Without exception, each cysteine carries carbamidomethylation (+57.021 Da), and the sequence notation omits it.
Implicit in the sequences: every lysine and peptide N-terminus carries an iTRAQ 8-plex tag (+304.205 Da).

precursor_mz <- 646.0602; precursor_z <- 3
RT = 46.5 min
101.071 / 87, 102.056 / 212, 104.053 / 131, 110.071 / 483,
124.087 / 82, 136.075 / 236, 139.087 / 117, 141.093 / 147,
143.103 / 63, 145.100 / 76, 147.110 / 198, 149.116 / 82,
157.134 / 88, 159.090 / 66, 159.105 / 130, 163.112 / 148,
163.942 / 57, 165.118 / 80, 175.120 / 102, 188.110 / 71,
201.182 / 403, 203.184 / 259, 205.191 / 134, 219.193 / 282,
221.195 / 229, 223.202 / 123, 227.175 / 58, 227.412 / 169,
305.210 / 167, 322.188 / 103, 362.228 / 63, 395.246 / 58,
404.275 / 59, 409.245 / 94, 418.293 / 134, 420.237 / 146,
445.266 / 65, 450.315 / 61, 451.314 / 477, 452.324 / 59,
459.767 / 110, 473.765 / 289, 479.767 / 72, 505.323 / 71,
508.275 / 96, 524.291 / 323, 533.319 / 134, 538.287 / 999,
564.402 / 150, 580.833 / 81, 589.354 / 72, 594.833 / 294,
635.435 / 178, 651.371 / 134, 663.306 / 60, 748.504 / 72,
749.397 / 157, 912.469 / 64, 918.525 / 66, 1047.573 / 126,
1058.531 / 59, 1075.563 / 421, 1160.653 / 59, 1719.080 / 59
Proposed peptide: RQVEEEILALK (confident)
PTMs: only the fixed ones
Mass error: -1.4 ppm
Intensity explained: 37%
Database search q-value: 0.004
From protein: Plectin (PLEC, A0A452FMX3)
Location: 1526-1536
Taxon: Capra hircus
Residues the ladder does not order: R1-E4
Fragment ions: 451.314 y1, 564.402 y2, 635.435 y3, 409.245 b4^2+, 473.765 b5^2+, 1075.563 b6, 538.287 b6^2+, 594.833 b7^2+, 651.371 b8^2+, 1058.531 b6-NH3, 1047.573 a6, 101.071 Q immonium, 102.056 E immonium, 305.210 intact tag

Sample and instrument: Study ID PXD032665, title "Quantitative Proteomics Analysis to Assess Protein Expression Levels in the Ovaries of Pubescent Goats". Sampled organism(s): Capra hircus. Conditions of this sample: strain: Anhui white goat; material: ovary; itraq mix: prepubertal and pubertal ovaries. Proteolysis: trypsin. The data come from Q Exactive HF.